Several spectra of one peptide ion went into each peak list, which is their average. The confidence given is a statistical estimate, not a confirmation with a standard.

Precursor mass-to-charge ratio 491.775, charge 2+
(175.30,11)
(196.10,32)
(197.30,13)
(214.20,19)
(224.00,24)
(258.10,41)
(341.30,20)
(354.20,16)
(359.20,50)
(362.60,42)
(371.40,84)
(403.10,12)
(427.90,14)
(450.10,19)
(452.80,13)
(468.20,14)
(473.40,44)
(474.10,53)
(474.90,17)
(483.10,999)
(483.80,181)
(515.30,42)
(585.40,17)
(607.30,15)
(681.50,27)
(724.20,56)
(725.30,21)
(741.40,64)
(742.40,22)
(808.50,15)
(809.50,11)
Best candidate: QLPERPSR
Confidence: near certain, 99%
Mods: none; Molecular formula: C41H71N15O13; Theoretical neutral mass: 981.5356 Da; Bonds covered: 3 of 7; Stretches of unproven order: Q1-L2, P3-E4, P6-R8
Ion assignments:
359.20	y3
515.30	y4
258.10	y4^2
741.40	y6
371.40	y6^2
341.30	y3-H2O
224.00	b2-H2O
483.10	p-H2O^2
742.40	y6 13C

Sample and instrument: Organism(s): Schizosaccharomyces pombe. Spectra were acquired by CID fragmentation. Fragment tolerance: 0.5 m/z.